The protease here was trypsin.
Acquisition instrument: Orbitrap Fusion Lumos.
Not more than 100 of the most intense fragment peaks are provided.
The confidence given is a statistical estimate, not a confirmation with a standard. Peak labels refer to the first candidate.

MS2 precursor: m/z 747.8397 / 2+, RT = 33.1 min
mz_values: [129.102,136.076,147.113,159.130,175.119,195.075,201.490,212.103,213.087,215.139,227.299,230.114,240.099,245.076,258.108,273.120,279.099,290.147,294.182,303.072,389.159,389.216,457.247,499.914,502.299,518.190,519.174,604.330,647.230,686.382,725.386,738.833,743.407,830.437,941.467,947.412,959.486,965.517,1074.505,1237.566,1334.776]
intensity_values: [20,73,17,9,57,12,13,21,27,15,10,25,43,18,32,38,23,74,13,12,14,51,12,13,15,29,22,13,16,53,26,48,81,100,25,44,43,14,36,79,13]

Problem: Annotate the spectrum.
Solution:
* 175.119 = y1
* 290.147 = y2
* 389.216 = y3
* 502.299 = y4
* 686.382 = y6
* 743.407 = y7
* 830.437 = y8
* 959.486 = y9
* 1074.505 = y10
* 1237.566 = y11
* 258.108 = b2
* 273.120 = y2-NH3
* 725.386 = y7-H2O
* 941.467 = y9-H2O
* 240.099 = b2-H2O
* 518.190 = b4-H2O
* 519.174 = b4-NH3
* 647.230 = b5-H2O
* 230.114 = a2
* 738.833 = parent-H2O(2+)
* 245.076 = int(DE)
* 279.099 = int(YD)
* 136.076 = imm Y

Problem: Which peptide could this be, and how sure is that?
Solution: QEYDESGPSIVN(+0.98)R
Estimated probability: 99%

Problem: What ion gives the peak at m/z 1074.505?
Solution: Ion: y10. m/z: 1074.505. Corresponds to the last 10 residues (DESGPSIVNR), charge 1+.

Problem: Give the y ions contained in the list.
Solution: y1, y2, y3, y4, y6, y7, y8, y9, y10 and y11.

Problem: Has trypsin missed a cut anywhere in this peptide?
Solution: Zero.